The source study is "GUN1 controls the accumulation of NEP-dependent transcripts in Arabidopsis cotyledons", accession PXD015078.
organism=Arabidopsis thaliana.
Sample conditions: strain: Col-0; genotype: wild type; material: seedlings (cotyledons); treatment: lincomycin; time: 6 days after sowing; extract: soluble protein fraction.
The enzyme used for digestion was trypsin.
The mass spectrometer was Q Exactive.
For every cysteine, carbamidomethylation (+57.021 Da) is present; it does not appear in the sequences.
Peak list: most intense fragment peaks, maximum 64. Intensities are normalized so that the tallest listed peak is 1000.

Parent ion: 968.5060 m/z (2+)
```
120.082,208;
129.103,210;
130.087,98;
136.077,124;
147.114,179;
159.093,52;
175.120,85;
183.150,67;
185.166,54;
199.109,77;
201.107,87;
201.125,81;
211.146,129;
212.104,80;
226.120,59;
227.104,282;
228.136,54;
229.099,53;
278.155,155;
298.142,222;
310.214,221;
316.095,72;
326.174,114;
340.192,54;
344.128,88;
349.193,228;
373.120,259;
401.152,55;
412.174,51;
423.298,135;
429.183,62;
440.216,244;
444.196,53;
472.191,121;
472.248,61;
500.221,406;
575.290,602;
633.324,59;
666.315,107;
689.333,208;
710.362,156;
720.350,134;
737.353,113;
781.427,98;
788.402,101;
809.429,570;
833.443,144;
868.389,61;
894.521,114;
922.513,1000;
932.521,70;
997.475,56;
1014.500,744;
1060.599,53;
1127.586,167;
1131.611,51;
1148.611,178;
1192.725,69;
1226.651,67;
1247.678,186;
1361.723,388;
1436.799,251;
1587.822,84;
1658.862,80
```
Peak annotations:
y1-H2O 129.103
y1-NH3 130.087
y1 147.114
PL-CO internal 183.150
PE-CO internal 199.109
PL internal 211.146
NP internal 212.104
PE internal 227.104
b2-H2O 229.099
y2 278.155
PEA internal 298.142
VPL internal 310.214
PEV internal 326.174
IPE internal 340.192
b3 344.128
y3 349.193
b4 401.152
PLVI internal 423.298
PEAM internal 429.183
PEVN internal 440.216
b5 500.221
y5 575.290
PEVNPE internal 666.315
y6 689.333
b7 710.362
y7 788.402
b8 809.429
a9 894.521
b9 922.513
y9-NH3 997.475
y9 1014.500
y10 1127.586
b11 1148.611
y11 1226.651
b12 1247.678
b13 1361.723
y13 1436.799
b15 1587.822
b16 1658.862
Top hit: M[Oxidation]VD[Dehydrated]GVPLVIPEVNPEAMK (80%)